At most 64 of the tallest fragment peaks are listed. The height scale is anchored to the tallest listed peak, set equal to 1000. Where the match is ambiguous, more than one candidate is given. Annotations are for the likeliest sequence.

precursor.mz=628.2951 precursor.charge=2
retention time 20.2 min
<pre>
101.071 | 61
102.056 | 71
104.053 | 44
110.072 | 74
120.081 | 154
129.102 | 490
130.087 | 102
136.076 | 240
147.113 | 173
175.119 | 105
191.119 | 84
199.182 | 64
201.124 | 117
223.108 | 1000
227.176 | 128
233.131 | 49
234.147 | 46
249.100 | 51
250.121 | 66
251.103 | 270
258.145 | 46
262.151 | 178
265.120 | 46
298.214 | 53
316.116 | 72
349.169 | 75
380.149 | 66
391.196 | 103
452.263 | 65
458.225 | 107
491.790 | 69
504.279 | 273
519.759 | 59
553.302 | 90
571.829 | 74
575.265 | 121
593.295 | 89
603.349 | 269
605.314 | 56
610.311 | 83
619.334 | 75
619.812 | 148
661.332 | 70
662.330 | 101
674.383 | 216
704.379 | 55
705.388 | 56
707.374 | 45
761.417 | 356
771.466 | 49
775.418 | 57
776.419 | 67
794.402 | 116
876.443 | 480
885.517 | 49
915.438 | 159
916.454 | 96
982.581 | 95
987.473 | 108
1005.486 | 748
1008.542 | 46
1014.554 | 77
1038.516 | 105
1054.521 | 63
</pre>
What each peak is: [(175.119, "y1 +R"), (262.151, "y2 +S"), (391.196, "y3 +E"), (504.279, "y4 +L"), (603.349, "y5 +V"), (674.383, "y6 +A"), (761.417, "y7 +S"), (876.443, "y8 +D"), (1005.486, "y9 +E"), (251.103, "b2 +SY"), (380.149, "b3 +E"), (987.473, "y9-18"), (223.108, "a2"), (258.145, "int. SAV"), (102.056, "E immonium"), (136.076, "Y immonium")]
Likeliest peptide: SYEDSAVLESR
Chance of being right: 99%
PTMs: none
Monoisotopic mass: 1254.5728 Da
Precursor error: +2.3 ppm
Bonds covered: 9 of 10
From protein: ABC transporter related protein (Celly_0037, F0RFD0)
Protein positions: 522-532
Protein's organism: Cellulophaga lytica
Precursor neutral mass: 1254.576 Da

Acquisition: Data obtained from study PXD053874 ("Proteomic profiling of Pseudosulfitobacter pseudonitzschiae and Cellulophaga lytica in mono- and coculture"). Species in the dataset: Cellulophaga lytica and Pseudosulfitobacter pseudonitzschiae. Conditions of this sample: material: cells from agar colonies; medium: RMAR agar (1.2% agar). Proteolysis: trypsin. Data were collected with HCD fragmentation on Orbitrap Exploris 480.